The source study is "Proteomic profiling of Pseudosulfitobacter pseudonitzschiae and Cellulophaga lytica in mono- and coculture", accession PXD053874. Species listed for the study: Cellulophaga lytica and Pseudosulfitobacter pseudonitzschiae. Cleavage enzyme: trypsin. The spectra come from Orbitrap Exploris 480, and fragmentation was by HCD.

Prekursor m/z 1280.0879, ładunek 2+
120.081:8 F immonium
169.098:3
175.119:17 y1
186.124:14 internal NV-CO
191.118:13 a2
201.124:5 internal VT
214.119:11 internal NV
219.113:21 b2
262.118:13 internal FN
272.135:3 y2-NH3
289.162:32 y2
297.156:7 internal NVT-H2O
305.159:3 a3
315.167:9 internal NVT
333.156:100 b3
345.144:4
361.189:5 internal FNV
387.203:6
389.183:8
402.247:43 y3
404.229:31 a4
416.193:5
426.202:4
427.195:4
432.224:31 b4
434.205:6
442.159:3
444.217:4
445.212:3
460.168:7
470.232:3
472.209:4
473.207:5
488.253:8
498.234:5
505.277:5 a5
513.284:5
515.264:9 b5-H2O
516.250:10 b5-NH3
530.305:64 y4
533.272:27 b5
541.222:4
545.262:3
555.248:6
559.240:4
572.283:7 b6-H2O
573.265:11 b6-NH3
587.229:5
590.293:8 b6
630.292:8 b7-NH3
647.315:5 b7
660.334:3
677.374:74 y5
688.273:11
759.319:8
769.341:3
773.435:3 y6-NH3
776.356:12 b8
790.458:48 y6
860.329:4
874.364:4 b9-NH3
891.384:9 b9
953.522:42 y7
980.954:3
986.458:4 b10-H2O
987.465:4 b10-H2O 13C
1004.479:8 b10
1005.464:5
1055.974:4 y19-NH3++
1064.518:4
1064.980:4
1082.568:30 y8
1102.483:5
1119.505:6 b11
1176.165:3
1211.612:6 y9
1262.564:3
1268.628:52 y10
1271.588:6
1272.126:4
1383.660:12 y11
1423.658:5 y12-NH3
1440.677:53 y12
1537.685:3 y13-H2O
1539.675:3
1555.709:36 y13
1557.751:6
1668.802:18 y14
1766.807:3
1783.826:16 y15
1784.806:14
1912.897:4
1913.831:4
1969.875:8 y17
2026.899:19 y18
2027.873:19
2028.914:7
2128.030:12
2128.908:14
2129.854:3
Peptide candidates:
1) AFNVTGGEDLDGDGEEYLFQLNR | 99%
Modified residues: none
Molecular formula: C111H163N29O41
Theoretical neutral mass: 2558.1561 Da
Matched intensity: 79%
Source protein: Two component regulator three Y domain-containing protein (Celly_0238, F0RH35)
Protein positions: 2128-2150
Precursor neutral mass: 2558.161 Da
Residues the ladder does not order: A1-F2